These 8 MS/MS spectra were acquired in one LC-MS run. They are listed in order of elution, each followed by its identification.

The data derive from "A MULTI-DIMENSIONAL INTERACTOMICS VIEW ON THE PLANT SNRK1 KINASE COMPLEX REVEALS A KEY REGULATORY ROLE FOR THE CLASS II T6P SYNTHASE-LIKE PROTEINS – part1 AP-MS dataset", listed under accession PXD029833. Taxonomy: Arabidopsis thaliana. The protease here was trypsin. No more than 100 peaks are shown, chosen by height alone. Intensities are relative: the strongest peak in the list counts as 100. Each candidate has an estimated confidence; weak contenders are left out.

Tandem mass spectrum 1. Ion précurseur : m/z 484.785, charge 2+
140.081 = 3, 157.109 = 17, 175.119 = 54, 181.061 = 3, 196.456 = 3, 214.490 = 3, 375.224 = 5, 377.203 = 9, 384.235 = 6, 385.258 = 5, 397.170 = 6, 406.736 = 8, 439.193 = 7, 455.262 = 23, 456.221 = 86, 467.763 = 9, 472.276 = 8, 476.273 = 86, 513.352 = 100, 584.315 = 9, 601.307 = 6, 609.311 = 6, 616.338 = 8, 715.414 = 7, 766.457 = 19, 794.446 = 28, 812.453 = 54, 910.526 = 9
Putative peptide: RPSDKPLR
Estimated confidence: confident, 99%
Cleavages seen: 5 of 7
Interpreted peaks: 513.352 = y4, 456.221 = b4, 476.273 = precursor-NH3^2, 812.453 = y7, 175.119 = y1, 794.446 = b7, 766.457 = a7, 157.109 = y1-H2O, 584.315 = b5, 406.736 = y7^2, 715.414 = y6, 439.193 = b4-NH3, 385.258 = y3

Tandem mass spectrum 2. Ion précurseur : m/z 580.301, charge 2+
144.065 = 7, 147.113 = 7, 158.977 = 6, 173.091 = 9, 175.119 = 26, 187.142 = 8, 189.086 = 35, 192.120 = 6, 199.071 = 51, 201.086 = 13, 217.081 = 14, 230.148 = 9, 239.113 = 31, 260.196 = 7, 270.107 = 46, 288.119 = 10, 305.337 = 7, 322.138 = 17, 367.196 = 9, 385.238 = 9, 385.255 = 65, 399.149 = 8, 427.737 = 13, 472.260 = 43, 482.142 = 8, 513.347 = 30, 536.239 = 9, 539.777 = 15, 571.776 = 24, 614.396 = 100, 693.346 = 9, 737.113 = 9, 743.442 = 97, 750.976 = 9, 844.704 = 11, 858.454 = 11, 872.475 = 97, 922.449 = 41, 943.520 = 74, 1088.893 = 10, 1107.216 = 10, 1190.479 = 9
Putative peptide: DTAEETKPLR
Estimated confidence: confident, 99%
Cleavages seen: 7 of 9
Interpreted peaks: 614.396 = y5, 872.475 = y7, 743.442 = y6, 943.520 = y8, 385.255 = y3, 199.071 = b2-H2O, 270.107 = b3-H2O, 472.260 = y8^2, 189.086 = a2, 513.347 = y4, 175.119 = y1, 571.776 = precursor-NH3^2, 217.081 = b2, 201.086 = internal AE, 427.737 = y7-H2O^2, 288.119 = b3, 173.091 = internal TA, 230.148 = internal TK, 399.149 = b4-H2O

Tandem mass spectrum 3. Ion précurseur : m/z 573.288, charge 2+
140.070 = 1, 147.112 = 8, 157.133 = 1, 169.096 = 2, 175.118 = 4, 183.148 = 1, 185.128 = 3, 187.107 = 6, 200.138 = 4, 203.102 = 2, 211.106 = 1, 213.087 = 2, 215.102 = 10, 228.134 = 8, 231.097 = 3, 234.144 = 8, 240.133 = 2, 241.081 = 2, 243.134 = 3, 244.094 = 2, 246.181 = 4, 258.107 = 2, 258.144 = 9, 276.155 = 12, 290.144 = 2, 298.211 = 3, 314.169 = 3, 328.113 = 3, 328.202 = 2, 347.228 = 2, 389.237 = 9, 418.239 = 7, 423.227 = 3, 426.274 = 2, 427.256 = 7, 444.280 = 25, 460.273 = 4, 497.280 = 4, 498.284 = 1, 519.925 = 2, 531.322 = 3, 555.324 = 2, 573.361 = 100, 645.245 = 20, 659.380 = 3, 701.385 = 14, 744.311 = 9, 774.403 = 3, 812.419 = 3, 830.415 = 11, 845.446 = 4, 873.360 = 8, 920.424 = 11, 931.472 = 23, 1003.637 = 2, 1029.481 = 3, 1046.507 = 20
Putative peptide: VDTEEQPLSK
Estimated confidence: confident, 99%
Cleavages seen: 7 of 9
Interpreted peaks: 444.280 = y4, 931.472 = y8, 701.385 = y6, 830.415 = y7, 215.102 = b2, 147.112 = y1, 234.144 = y2, 427.256 = y4-NH3, 187.107 = a2, 812.419 = y7-H2O, 231.097 = internal TE, 426.274 = y4-H2O, 203.102 = internal TE-CO, 213.087 = internal TE-H2O, 347.228 = y3, 258.107 = internal EQ

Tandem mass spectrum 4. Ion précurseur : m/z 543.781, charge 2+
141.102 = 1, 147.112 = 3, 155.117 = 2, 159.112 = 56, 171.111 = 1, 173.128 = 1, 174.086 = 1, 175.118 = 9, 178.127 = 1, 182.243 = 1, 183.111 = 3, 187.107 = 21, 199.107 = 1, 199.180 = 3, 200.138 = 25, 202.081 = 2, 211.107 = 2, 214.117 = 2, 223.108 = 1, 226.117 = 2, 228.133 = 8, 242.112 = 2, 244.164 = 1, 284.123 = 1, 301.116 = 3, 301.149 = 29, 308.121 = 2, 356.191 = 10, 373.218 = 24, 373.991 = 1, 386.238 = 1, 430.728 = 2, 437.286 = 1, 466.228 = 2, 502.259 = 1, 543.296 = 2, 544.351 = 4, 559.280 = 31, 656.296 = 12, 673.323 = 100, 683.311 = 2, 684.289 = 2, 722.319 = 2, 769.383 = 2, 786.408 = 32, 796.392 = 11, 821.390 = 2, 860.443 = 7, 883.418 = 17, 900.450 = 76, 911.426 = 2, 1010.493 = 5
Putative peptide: SVNINGEPTR
Estimated confidence: confident, 99%
Cleavages seen: 7 of 9
Interpreted peaks: 673.323 = y6, 900.450 = y8, 159.112 = a2, 786.408 = y7, 559.280 = y5, 301.149 = b3, 200.138 = internal NI-CO, 373.218 = y3, 187.107 = b2, 883.418 = y8-NH3, 656.296 = y6-NH3, 356.191 = y3-NH3, 175.118 = y1, 228.133 = internal NI, 214.117 = internal VN, 769.383 = y7-NH3, 502.259 = y4, 199.107 = internal PT, 284.123 = b3-NH3, 171.111 = internal PT-CO

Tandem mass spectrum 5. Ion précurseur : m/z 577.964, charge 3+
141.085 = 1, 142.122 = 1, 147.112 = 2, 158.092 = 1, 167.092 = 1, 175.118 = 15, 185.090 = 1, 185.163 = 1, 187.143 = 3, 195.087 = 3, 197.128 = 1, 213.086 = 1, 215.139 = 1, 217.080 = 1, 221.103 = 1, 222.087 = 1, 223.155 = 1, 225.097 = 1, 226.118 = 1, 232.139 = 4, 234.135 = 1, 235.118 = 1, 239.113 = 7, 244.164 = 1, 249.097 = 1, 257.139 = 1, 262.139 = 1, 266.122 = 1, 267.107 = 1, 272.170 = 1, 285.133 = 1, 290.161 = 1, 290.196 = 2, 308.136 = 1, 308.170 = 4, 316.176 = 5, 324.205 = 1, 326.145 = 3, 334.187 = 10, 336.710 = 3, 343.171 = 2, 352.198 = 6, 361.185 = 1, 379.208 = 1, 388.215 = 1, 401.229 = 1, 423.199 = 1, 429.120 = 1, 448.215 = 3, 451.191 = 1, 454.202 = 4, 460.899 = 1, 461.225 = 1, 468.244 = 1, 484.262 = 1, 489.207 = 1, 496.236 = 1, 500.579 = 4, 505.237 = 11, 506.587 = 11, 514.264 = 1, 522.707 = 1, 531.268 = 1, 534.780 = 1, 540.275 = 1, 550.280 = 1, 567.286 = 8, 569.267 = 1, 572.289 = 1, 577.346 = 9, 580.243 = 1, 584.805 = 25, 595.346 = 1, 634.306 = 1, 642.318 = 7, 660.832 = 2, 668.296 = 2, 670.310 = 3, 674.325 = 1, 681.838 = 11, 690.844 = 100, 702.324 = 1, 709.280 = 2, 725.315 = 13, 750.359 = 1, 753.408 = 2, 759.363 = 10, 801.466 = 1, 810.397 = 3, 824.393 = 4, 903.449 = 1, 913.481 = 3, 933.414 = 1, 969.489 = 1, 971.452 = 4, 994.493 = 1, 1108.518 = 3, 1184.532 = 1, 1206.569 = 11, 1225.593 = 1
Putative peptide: ITHPDTHEELRLDR
Estimated confidence: probable, 90%
Cleavages seen: 7 of 13
Interpreted peaks: 690.844 = y11^2, 584.805 = y9^2, 175.118 = y1, 681.838 = y11-H2O^2, 506.587 = y12^3, 334.187 = b3-H2O, 239.113 = internal TH, 642.318 = y10^2, 352.198 = b3, 187.143 = a2, 336.710 = y5^2, 709.280 = internal PDTHEE, 215.139 = b2, 235.118 = internal HP, 213.086 = internal PD, 158.092 = y1-NH3, 221.103 = internal TH-H2O, 267.107 = internal HE, 217.080 = internal DT, 197.128 = b2-H2O, 185.090 = internal PD-CO, 249.097 = internal HE-H2O, 572.289 = precursor-NH3^3, 451.191 = internal THPD, 401.229 = y6^2, 460.899 = y11^3, 324.205 = a3

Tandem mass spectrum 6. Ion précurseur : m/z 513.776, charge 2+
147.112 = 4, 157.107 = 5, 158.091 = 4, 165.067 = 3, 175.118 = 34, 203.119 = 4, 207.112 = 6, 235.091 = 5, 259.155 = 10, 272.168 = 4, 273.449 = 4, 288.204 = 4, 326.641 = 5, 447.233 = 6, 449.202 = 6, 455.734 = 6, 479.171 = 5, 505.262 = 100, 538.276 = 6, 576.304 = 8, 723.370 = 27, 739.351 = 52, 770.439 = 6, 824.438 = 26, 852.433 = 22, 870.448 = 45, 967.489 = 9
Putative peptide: RFFSSNIR
Estimated confidence: confident, 99%
Cleavages seen: 6 of 7
Interpreted peaks: 505.262 = precursor-NH3^2, 739.351 = b6, 870.448 = y7, 175.118 = y1, 723.370 = y6, 824.438 = a7, 852.433 = b7, 576.304 = y5, 538.276 = b4, 157.107 = y1-H2O, 158.091 = y1-NH3, 288.204 = y2

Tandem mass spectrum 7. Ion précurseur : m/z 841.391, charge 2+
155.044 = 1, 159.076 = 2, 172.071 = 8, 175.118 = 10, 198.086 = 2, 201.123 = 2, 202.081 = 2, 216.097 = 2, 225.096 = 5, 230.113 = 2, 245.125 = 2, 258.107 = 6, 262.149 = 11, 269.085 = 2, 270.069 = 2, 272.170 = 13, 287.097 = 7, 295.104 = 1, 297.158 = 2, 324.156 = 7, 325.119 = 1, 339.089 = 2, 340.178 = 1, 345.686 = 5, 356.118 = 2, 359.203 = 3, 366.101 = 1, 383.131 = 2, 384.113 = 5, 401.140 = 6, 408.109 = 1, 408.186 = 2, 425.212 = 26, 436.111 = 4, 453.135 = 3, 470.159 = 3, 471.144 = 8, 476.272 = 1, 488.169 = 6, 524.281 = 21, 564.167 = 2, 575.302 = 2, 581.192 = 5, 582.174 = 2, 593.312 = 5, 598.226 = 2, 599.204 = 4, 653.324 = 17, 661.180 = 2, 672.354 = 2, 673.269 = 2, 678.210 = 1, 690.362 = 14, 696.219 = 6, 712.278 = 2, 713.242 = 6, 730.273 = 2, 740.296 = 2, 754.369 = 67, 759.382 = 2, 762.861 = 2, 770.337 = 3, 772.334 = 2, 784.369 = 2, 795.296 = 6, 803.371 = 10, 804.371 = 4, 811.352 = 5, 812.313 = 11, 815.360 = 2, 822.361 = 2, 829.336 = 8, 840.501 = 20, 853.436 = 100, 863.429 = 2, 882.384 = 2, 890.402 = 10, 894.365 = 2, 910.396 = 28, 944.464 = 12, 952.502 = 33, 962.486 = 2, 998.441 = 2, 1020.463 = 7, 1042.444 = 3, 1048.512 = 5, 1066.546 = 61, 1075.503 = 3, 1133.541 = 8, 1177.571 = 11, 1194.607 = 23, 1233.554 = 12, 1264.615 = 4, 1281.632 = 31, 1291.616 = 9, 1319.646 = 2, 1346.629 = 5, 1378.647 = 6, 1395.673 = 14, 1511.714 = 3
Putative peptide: NGDNSQNVVTEVYSR
Estimated confidence: confident, 99%
Cleavages seen: 14 of 14
Interpreted peaks: 853.436 = y7, 754.369 = y6, 1066.546 = y9, 952.502 = y8, 1281.632 = y11, 910.396 = b9-H2O, 425.212 = y3, 1194.607 = y10, 524.281 = y4, 653.324 = y5, 1395.673 = y12, 1177.571 = y10-NH3, 262.149 = y2, 812.313 = b8-NH3, 175.118 = y1, 172.071 = b2, 829.336 = b8, 471.144 = b5-NH3, 287.097 = b3, 1378.647 = y12-NH3, 401.140 = b4, 713.242 = b7-NH3, 488.169 = b5, 384.113 = b4-NH3, 599.204 = b6-NH3, 1264.615 = y11-NH3, 470.159 = b5-H2O, 269.085 = b3-H2O, 202.081 = internal NS, 383.131 = b4-H2O, 408.186 = y3-NH3, 198.086 = internal SQ-H2O, 245.125 = y2-NH3, 784.369 = y14^2, 270.069 = b3-NH3, 216.097 = internal SQ, 201.123 = internal VT, 730.273 = b7, 155.044 = b2-NH3

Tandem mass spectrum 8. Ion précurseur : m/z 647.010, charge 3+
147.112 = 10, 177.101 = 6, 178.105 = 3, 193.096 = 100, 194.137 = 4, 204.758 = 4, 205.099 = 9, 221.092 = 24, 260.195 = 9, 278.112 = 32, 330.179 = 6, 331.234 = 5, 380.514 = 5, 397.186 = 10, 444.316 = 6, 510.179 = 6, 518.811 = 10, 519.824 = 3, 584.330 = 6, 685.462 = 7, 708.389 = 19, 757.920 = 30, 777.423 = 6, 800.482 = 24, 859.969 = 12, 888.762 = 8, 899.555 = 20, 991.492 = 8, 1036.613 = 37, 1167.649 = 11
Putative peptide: GYGFVTFMHVDGALLALK
Estimated confidence: confident, 99%
Cleavages seen: 13 of 17
Interpreted peaks: 193.096 = a2, 1036.613 = y10, 278.112 = b3, 757.920 = y14^2, 800.482 = y8, 221.092 = b2, 899.555 = y9, 708.389 = y13^2, 859.969 = y16^2, 1167.649 = y11, 518.811 = y10^2, 147.112 = y1, 260.195 = y2, 205.099 = internal GF, 685.462 = y7, 584.330 = y11^2, 444.316 = y4, 177.101 = internal GF-CO, 331.234 = y3